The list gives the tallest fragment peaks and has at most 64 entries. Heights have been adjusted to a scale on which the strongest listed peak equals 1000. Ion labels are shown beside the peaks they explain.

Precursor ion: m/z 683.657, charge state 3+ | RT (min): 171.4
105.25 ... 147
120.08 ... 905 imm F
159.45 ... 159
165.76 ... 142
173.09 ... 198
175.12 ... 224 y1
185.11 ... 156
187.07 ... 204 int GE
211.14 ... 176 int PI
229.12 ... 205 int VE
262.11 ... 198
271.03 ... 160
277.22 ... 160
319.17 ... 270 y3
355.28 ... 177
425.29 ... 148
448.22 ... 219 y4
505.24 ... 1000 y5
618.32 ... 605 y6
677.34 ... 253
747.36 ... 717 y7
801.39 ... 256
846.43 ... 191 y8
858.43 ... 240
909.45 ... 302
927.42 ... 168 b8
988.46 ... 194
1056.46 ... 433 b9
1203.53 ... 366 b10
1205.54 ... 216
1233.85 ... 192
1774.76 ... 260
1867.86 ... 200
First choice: DTPIHTFDEFVELGEGSR
ID confidence: 99%
Mods: none; Formula: C90H133N23O32; Calculated mass: 2047.9487 Da; Matched intensity: 60%; Backbone bonds with an ion: 9 of 17; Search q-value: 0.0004; From protein: AMP-dependent synthetase/ligase domain-containing protein (LOC112295703, A0A2K1IYW8); Protein positions: 238-255; Protein's organism: Physcomitrium patens

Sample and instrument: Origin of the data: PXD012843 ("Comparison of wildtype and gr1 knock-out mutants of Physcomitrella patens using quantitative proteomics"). The sample is from Physcomitrium patens. 15N metabolic labelling of protonema, mill homogenisation, SDS extraction, FASP tryptic digestion; nanoLC C18 50 cm gradient on Q Exactive Plus, positive mode, top-12 HCD data-dependent acquisition. The sample: material: protonema; treatment: low light; mixed genotypes: wild type background (plastid roGFP2 sensor line) and gr1 knockout. Digestion was done with trypsin. The spectra were recorded with HCD fragmentation.